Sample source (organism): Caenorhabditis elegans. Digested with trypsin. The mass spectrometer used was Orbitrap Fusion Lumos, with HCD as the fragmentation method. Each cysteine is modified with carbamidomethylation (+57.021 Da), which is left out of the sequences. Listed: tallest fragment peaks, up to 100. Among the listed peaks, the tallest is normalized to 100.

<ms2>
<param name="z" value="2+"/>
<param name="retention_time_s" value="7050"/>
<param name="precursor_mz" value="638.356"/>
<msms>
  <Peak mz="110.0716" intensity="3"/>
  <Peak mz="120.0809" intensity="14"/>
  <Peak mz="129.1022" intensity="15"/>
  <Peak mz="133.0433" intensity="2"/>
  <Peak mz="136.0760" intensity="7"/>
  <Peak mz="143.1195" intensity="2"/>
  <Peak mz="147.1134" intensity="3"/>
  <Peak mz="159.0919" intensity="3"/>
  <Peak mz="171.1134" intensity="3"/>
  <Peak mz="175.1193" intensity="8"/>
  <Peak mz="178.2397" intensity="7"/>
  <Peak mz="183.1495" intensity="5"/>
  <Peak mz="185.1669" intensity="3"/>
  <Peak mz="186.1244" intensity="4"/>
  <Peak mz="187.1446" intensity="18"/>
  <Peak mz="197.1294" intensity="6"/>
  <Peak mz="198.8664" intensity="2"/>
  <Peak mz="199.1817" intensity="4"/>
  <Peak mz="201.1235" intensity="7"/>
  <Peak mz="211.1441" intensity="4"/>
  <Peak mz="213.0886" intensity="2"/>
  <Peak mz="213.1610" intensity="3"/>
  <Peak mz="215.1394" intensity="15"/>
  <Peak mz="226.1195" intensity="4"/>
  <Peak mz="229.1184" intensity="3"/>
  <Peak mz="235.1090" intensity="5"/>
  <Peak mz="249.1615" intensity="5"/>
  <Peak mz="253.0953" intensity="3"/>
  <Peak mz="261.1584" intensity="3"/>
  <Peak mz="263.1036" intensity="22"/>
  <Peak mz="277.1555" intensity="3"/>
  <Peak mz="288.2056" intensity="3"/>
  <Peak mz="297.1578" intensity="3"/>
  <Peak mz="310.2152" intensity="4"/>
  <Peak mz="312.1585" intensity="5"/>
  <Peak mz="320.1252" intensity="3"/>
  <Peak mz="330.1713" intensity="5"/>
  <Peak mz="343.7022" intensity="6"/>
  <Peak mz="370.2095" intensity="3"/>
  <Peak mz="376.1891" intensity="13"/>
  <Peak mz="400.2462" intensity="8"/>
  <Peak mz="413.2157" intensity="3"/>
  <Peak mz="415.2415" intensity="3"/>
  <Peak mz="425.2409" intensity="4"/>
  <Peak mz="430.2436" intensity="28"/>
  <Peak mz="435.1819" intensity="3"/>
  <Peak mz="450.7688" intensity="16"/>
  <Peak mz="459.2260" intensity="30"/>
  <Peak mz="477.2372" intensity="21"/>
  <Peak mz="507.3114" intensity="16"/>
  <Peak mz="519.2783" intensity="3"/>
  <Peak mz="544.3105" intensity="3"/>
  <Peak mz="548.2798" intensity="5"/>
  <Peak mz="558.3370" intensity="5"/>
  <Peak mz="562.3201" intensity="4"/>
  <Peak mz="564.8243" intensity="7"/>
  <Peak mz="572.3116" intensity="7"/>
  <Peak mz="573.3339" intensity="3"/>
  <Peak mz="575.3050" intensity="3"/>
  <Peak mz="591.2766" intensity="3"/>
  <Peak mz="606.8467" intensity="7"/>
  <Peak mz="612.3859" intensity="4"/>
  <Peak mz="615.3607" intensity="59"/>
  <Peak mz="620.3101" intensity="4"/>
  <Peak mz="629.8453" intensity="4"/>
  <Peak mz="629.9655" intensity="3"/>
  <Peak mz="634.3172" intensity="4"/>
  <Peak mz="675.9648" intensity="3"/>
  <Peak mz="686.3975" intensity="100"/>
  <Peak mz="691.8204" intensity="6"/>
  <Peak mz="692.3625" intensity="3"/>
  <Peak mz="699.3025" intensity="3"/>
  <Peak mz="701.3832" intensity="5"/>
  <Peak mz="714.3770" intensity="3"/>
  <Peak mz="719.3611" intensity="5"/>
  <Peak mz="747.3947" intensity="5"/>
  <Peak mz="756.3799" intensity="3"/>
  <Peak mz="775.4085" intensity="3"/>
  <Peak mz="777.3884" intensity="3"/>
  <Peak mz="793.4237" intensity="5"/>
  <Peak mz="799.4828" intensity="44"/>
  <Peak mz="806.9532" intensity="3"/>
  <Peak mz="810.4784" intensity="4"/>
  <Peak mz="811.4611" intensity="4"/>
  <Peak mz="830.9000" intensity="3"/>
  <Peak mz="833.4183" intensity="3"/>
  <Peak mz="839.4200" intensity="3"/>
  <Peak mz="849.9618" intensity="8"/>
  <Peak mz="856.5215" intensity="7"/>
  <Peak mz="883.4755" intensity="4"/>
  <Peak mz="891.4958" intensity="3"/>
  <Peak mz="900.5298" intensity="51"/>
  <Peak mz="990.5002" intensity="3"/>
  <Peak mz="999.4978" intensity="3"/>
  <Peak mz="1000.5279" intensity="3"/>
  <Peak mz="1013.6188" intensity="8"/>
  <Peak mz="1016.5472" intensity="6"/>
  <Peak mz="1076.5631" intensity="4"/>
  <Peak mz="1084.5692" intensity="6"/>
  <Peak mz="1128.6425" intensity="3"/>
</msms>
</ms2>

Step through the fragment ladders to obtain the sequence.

A precursor at m/z 638.356 with charge 2+ means a neutral mass of 1274.697 Da.

The y ions, taken from the C-terminus, build up from water plus a proton (19.018):
y1 175.1193: +156.1015 = R
y ion 430.2436: +255.1243 = residues not identified by this step
y ion 558.3370: +128.0934 = K
y ion 615.3607: +57.0237 = G
y ion 686.3975: +71.0368 = A
y ion 799.4828: +113.0853 = L/I
y ion 900.5298: +101.0470 = T
y ion 1013.6188: +113.0890 = L/I
y ion 1128.6425: +115.0237 = D
The gap from the last y ion to the whole peptide (MH+) is 147.06, which corresponds to F

Series: b; read from: N-terminus; start: a proton (1.007):
b2 263.1036: +262.0963 = a gap (could be D + F, or M + M, in either order)
b3 376.1891: +113.0855 = L/I
b4 477.2372: +101.0481 = T

Sequence with mass gaps: FDLTLAGK<255.1243>R. L = Leu or Ile.

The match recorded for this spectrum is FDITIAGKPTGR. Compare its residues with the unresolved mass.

255.1243 Da is PTG, whose residues add up to 255.122.
Peptide mass: 1274.698 Da (calculated).

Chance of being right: 0.99
Marked peaks: y1 175.1193, y4 430.2436, y5 558.3370, y6 615.3607, y7 686.3975, y7^2 343.7022, y8 799.4828, y8^2 400.2462, y9 900.5298, y9^2 450.7688, y10 1013.6188, y10^2 507.3114, y11 1128.6425, y11^2 564.8243, b2 263.1036, b3 376.1891, b4 477.2372, y4-NH3 413.2157, b4-H2O 459.2260, b5-H2O 572.3116, b11-NH3 1084.5692, a2 235.1090, p-NH3^2 629.8453, internal GK 186.1244, internal IT-CO 187.1446, internal IT-H2O 197.1294, internal DI-CO 201.1235, internal IT 215.1394, internal DI 229.1184, F immonium 120.0809